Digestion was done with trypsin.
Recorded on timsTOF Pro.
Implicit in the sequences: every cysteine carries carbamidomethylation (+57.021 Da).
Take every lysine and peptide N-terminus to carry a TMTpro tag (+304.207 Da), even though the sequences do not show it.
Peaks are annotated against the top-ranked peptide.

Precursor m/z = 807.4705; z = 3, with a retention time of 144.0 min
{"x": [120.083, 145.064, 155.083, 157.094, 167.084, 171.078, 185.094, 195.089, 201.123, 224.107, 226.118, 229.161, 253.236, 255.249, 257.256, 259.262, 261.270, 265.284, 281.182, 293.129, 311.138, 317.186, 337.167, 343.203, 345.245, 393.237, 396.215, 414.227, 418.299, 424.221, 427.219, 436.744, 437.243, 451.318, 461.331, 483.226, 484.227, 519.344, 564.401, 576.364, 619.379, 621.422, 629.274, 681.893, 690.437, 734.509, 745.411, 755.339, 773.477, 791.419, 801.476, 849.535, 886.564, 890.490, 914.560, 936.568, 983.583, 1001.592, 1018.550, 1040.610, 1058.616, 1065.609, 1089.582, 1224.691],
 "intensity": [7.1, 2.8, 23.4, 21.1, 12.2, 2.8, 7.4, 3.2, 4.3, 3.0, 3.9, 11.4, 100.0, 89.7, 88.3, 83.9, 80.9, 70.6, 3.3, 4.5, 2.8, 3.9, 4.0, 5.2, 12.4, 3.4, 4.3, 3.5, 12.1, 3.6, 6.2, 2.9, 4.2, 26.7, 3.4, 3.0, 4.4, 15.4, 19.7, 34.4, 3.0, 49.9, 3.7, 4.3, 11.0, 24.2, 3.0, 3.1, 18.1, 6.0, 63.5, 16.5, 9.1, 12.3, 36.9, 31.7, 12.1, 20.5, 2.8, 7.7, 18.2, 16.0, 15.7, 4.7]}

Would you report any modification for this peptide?
Negative.

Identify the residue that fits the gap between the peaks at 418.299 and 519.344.
Here the gap is 101.045, a match for threonine (T) with its residue mass of 101.048.

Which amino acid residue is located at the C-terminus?
Lysine, K.

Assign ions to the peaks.
451.32 (y1+), 564.40 (y2+), 621.42 (y3+), 734.51 (y4+), 849.54 (y5+), 936.57 (y6+), 1065.61 (y7+), 681.89 (y10++), 418.30 (b1+), 519.34 (b2+), 576.36 (b3+), 801.48 (b5+), 914.56 (b6+), 1001.59 (b7+), 1058.62 (b8+), 745.41 (y12-NH3++), 983.58 (b7-H2O+), 1040.61 (b8-H2O+), 1224.69 (b10-H2O+), 773.48 (a5+), 886.56 (a6+), 427.22 (internal PSLE), 629.27 (internal PSLESD)

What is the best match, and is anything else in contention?
LTGPQISGPSLESDLGLK, probability 99%

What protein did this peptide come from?
Neuroblast differentiation-associated protein AHNAK isoform X20 (Ahnak, A0A9J7GVT0), residues 372 to 389 (shared; other genes: 1).

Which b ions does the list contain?
b1, b2, b3, b5, b6, b7 and b8.